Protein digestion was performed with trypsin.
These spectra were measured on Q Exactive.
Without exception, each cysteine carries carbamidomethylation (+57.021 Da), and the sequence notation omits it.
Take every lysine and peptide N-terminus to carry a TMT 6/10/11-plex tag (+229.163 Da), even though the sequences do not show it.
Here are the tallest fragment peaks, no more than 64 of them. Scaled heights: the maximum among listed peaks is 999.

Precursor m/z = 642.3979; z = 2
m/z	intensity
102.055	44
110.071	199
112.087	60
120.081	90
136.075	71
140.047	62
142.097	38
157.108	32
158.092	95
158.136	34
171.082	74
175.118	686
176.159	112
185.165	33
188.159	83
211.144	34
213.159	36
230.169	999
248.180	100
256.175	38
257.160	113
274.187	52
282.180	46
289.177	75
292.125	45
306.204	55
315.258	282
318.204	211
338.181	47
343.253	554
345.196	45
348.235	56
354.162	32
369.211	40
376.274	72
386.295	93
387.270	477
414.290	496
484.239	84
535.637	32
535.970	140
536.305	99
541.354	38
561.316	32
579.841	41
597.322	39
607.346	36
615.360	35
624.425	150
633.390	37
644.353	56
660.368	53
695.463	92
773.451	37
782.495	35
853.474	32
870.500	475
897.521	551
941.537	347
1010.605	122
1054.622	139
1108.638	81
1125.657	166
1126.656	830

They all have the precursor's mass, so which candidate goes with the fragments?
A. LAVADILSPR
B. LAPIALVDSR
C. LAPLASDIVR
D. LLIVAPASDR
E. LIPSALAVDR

Final answer: C, LAPLASDIVR. Matched fragment ions of the b and y series: 5 for A, 9 for B, 14 for C, 3 for D and 3 for E.

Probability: 0.99
Identified fragments:
230.169  intact tag
175.118  y1
343.253  b1
897.521  b7
414.290  b2
387.270  y3
870.500  y8
941.537  y9
315.258  a1
624.425  b4
1010.605  b8
257.160  y2-NH3
158.092  y1-NH3
386.295  a2
695.463  b5
484.239  internal PLASD
112.087  Imm-R-NH3
660.368  y6
274.187  y2
282.180  internal APL
369.211  internal PLAS
597.322  internal PLASDI
256.175  y2-H2O
633.390  p-H2O^2
773.451  y7
213.159  internal IV
782.495  b6
211.144  internal PL
185.165  internal IV-CO
157.108  y1-H2O
853.474  y8-NH3